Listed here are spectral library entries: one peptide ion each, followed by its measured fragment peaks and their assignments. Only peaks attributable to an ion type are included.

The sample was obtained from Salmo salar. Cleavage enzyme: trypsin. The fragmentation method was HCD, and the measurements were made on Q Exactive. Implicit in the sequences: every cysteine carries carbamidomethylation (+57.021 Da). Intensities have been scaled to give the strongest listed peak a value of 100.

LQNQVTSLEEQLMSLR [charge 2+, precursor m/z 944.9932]
175.119 (16) = y1
201.123 (5) = int VT
225.122 (5) = b2-NH3
242.150 (34) = b2
243.108 (25) = int QN
342.176 (12) = int NQV
356.193 (7) = b3
375.235 (17) = y3
467.228 (4) = b4-NH3
484.254 (11) = b4
506.276 (12) = y4
619.357 (6) = y5
747.414 (14) = y6
876.462 (19) = y7
1005.497 (37) = y8
1118.590 (15) = y9
1205.621 (45) = y10
1306.670 (100) = y11
1405.736 (35) = y12
1533.794 (11) = y13
1534.797 (12) = y13 iso1
1647.839 (18) = y14
Confidence: secure, 99%